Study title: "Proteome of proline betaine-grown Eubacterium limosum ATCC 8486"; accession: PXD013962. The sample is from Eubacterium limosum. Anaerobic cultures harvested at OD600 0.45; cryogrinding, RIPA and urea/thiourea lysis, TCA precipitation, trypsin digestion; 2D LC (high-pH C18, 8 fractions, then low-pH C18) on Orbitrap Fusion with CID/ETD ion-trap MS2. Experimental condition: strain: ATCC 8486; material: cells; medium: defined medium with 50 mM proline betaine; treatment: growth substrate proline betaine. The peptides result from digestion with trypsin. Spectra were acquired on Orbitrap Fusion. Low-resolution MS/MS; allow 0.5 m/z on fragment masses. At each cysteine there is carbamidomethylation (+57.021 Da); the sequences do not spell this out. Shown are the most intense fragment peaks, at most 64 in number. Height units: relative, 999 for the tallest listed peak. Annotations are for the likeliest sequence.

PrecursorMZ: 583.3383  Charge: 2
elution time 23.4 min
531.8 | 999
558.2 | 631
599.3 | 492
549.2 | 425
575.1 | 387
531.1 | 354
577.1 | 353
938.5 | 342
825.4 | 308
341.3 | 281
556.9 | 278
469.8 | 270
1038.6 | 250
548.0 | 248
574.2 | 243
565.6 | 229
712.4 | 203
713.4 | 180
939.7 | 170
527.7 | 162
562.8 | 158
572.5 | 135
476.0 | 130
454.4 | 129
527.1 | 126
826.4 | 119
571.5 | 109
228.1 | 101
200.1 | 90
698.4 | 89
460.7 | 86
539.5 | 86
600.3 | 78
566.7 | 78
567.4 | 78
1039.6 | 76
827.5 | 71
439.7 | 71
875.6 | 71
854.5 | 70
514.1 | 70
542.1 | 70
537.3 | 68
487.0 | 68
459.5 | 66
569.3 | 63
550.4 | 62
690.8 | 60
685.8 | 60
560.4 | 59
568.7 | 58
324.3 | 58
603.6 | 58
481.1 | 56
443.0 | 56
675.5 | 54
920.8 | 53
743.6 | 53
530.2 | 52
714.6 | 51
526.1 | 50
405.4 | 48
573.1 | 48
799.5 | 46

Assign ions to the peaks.
599.3 is y7, 712.4 is y8, 825.4 is y9, 938.5 is y10, 469.8 is y10(2+), 228.1 is b2, 341.3 is b3, 454.4 is b4, 567.4 is b5, 875.6 is b9, 324.3 is b3-NH3, 743.6 is b7-H2O, 200.1 is a2, 574.2 is parent-H2O(2+), 600.3 is y7 M+1, 826.4 is y9 M+1, 939.7 is y10 M+1

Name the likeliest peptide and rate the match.
NILLLGHGGSGK (0.99)

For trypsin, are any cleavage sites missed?
None.